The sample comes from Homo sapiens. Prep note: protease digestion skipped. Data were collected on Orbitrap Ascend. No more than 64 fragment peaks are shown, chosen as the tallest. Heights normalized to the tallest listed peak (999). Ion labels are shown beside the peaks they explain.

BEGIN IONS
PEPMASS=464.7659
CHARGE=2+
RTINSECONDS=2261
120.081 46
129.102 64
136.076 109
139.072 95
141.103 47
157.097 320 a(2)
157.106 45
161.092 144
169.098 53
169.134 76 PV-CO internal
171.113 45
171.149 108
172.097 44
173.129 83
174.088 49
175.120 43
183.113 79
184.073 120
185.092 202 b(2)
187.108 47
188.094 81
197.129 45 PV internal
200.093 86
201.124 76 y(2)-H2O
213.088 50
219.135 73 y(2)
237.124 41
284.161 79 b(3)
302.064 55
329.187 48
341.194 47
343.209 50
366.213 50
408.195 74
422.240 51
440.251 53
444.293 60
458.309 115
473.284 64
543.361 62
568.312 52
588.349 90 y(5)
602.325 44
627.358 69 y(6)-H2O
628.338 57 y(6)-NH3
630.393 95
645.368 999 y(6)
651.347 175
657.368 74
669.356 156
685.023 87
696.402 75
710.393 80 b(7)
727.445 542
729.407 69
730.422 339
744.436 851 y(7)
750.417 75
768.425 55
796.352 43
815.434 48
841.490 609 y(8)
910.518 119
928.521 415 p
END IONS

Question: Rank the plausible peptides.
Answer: {"SPVGNRVTV": "secure"}

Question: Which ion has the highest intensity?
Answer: At m/z 645.368: y(6), corresponding to the last 6 residues (GNRVTV), charge 1+.

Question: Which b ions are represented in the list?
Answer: b2, b3 and b7.